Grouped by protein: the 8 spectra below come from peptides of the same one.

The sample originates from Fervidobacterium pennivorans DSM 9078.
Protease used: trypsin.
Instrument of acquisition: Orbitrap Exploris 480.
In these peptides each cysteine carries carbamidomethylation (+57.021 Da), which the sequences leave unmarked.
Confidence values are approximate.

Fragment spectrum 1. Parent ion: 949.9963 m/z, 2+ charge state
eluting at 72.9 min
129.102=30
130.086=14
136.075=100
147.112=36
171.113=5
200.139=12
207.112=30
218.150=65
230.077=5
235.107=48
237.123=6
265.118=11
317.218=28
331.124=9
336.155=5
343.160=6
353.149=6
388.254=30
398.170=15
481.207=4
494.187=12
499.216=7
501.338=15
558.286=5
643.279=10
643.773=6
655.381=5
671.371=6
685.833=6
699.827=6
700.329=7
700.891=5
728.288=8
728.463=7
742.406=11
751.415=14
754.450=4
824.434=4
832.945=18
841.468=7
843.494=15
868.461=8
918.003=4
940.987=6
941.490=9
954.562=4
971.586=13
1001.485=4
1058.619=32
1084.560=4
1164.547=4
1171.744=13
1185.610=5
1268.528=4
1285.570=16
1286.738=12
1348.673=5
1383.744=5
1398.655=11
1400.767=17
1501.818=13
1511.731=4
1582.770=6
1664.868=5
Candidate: YAYTNDLSKDNILAVAK
Confidence: 99%
What each peak is:
- imm Y, 136.075
- y2, 218.150
- b2, 235.107
- y1, 147.112
- y10, 1058.619
- y1-H2O, 129.102
- y4, 388.254
- a2, 207.112
- y3, 317.218
- y15^2+, 832.945
- y13, 1400.767
- b11, 1285.570
- y5, 501.338
- y8, 843.494
- b3, 398.170
- y1-NH3, 130.086
- y14^2+, 751.415
- y14, 1501.818
- y9, 971.586
- y12, 1286.738
- y2-H2O, 200.139
- internal-YTND, 494.187
- b12, 1398.655
- internal-YT, 265.118
- y14-H2O^2+, 742.406
- b11^2+, 643.279
- internal-TND, 331.124
- parent-NH3^2+, 941.490
- b6, 728.288
- y16^2+, 868.461
- b4, 499.216
- y7, 728.463
- b12^2+ isotope, 700.329
- b14, 1582.770
- internal-NDL, 343.160
- b12^2+, 699.827
- internal-YT-CO, 237.123
- parent-H2O^2+, 940.987
- y13^2+, 700.891
- y13-NH3, 1383.744
- internal-AV, 171.113
- internal-ND, 230.077
- y15, 1664.868
- internal-AYT, 336.155
- y15-NH3^2+, 824.434
- b13, 1511.731
- b4-H2O, 481.207
- b11-NH3, 1268.528
- y9-NH3, 954.562

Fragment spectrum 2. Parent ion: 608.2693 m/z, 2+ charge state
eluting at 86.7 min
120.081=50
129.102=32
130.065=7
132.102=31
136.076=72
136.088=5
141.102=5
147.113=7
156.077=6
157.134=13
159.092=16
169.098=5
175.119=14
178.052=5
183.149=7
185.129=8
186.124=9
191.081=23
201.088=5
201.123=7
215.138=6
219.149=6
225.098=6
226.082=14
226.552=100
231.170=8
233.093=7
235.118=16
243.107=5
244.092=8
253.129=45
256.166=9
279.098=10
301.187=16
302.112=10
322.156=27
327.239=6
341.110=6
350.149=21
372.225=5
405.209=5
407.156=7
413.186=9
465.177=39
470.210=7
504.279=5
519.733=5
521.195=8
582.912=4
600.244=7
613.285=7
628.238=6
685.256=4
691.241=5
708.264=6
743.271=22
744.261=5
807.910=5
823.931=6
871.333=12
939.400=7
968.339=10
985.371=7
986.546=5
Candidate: YWDYDQNVL
Confidence: 99%
What each peak is:
- imm Y, 136.076
- b3, 465.177
- y1, 132.102
- a2, 322.156
- b5, 743.271
- b2, 350.149
- imm W, 159.092
- b6, 871.333
- b7-NH3, 968.339
- y2, 231.170
- a4, 600.244
- internal-YDQ, 407.156
- b7, 985.371
- b4, 628.238

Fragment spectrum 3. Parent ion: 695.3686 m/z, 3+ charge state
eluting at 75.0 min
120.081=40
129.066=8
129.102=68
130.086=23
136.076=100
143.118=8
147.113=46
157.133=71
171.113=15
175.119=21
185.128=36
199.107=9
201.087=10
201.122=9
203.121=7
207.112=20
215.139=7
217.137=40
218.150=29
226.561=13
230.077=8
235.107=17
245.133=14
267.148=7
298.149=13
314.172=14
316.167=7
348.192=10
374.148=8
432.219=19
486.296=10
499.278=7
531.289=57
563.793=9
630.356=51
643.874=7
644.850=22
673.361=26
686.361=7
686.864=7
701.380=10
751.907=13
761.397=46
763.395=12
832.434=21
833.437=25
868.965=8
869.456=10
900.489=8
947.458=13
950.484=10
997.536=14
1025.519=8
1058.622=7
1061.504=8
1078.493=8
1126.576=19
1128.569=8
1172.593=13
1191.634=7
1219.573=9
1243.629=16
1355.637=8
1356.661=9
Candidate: AIYAYTN[Deamidated]DLSKDNILAVAK
Confidence: 98%
What each peak is:
- imm Y, 136.076
- a2, 157.133
- y1-H2O, 129.102
- y1, 147.113
- b2, 185.128
- y2, 218.150
- y15^2+, 833.437
- y1-NH3, 130.086
- y14^2+, 751.907
- y13^2+, 701.380
- y9^2+, 486.296
- y17^2+, 950.484
- b3, 348.192
- y2-NH3, 201.122
- y16^2+, 868.965
- y10, 1058.622
- y12^2+, 643.874

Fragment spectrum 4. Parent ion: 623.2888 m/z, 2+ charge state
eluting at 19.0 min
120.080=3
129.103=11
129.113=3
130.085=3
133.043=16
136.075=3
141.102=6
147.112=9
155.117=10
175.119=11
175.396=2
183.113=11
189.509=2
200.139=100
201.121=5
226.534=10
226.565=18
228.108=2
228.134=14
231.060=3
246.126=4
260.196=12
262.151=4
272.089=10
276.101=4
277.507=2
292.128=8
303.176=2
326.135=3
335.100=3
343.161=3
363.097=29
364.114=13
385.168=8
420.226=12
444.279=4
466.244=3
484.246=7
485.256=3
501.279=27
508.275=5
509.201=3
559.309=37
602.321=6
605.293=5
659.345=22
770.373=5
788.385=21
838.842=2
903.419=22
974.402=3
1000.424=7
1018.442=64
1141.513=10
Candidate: NIDDEGTPTQR
Confidence: 99%
What each peak is:
- a2, 200.139
- y9, 1018.442
- y4, 501.279
- y8, 903.419
- y6, 659.345
- y7, 788.385
- b2, 228.134
- y1, 175.119
- internal-EGTP, 385.168
- y9-H2O, 1000.424
- y4-NH3, 484.246
- y5, 602.321
- y7-H2O, 770.373
- b3, 343.161
- imm R, 129.113
- internal-DD, 231.060
- b3-NH3, 326.135
- y2, 303.176

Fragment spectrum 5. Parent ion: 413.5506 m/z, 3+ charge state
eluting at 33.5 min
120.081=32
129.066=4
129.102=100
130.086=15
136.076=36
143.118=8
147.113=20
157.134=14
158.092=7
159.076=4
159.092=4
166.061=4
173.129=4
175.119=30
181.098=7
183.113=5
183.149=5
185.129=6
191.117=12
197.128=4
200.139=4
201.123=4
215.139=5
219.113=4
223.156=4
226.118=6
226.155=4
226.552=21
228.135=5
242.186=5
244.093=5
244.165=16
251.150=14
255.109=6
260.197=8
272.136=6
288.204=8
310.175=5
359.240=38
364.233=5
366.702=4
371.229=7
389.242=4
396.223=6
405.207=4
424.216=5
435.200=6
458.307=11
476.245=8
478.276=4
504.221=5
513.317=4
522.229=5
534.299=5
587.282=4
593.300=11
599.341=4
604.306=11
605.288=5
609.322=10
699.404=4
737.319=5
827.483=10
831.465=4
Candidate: DRYSTNIELK
Confidence: 99%
What each peak is:
- y1-H2O, 129.102
- imm Y, 136.076
- y1, 147.113
- y1-NH3, 130.086
- y2, 260.197
- y3-H2O, 371.229
- b3, 435.200
- b2, 272.136
- b2-NH3, 255.109
- y2-H2O, 242.186
- b4, 522.229
- b4-H2O, 504.221
- b6, 737.319
- y5-NH3, 599.341
- y6-H2O, 699.404
- y3, 389.242

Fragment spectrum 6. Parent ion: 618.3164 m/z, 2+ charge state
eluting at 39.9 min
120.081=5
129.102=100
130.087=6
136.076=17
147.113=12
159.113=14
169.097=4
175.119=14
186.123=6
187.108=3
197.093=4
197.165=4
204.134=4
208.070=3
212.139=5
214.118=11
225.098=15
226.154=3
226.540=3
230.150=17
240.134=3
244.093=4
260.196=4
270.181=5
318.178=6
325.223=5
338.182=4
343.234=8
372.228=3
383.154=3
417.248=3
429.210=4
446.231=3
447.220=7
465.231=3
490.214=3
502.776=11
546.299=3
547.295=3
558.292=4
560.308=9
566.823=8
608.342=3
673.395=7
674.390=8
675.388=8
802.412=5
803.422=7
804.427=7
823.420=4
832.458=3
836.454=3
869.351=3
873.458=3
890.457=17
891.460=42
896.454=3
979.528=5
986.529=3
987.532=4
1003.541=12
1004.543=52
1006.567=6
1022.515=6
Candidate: VNEGYLIENGK
Confidence: 99%
What each peak is:
- y1-H2O, 129.102
- imm Y, 136.076
- y1, 147.113
- b2, 214.118
- y5, 560.308
- y6, 673.395
- y4, 447.220
- y1-NH3, 130.087
- y3, 318.178
- y9, 1022.515
- a2, 186.123
- y2, 204.134
- b2-NH3, 197.093
- y4-H2O, 429.210
- y7, 836.454
- y2-NH3, 187.108
- b4-NH3, 383.154

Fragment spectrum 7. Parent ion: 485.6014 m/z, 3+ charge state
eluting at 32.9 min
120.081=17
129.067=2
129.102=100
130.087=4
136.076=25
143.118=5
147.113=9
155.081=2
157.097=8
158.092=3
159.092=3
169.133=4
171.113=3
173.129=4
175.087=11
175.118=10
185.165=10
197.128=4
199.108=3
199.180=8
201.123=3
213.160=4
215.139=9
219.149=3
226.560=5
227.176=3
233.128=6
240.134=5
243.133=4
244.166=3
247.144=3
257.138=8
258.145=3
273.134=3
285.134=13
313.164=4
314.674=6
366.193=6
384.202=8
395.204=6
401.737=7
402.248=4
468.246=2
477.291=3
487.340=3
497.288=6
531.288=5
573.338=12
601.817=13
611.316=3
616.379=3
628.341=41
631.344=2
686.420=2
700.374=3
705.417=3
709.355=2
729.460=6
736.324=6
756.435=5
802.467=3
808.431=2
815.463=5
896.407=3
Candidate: HFVLW[Oxidation]KPEQVR
Confidence: 90%
What each peak is:
- y5, 628.341
- imm F, 120.081
- b2, 285.134
- y1, 175.118
- b3, 384.202
- a2, 257.138
- y5^2+, 314.674
- b3-H2O, 366.193
- b4, 497.288
- y4, 531.288
- y6, 756.435
- y3, 402.248
- imm W, 159.092
- y1-NH3, 158.092
- y5-NH3, 611.316

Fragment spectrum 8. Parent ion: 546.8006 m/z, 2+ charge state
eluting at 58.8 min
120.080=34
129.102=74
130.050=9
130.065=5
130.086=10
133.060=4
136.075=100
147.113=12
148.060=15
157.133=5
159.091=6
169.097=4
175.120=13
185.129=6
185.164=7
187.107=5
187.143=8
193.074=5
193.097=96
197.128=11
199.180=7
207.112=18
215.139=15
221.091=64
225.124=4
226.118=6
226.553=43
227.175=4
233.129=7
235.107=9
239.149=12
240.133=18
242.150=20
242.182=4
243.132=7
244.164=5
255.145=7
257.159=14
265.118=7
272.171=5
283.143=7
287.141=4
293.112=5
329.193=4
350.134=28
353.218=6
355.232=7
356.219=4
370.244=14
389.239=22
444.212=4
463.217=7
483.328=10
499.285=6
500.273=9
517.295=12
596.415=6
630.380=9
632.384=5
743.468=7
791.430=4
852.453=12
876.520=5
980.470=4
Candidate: GYEIIQKIE
Confidence: 99%
What each peak is:
- imm Y, 136.075
- a2, 193.097
- b2, 221.091
- b3, 350.134
- y3, 389.239
- internal-IQ, 242.150
- y1, 148.060
- internal-QK, 257.159
- internal-IQK, 370.244
- y4, 517.295
- internal-IIQK, 483.328
- y5, 630.380
- y4-NH3, 500.273
- y1-H2O, 130.050
- y6, 743.468
- internal-II-CO, 199.180
- b4, 463.217
- y2-H2O, 243.132
- internal-IIQ, 355.232
- internal-YE-CO, 265.118
- y4-H2O, 499.285
- internal-YE, 293.112
- internal-EII, 356.219
- internal-II, 227.175

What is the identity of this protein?
Zn-dependent protease-like protein (Ferpe_1909, H9UEL5).

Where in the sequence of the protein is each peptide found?
DRYSTNIELK (31-40), AIYAYTNDLSKDNILAVAK (65-83), YAYTNDLSKDNILAVAK (67-83), HFVLWKPEQVR (110-120), YWDYDQNVL (149-157), NIDDEGTPTQR (295-305), VNEGYLIENGK (392-402), GYEIIQKIE (416-424).

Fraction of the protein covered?
Out of 465 residues, 80; that is 17%.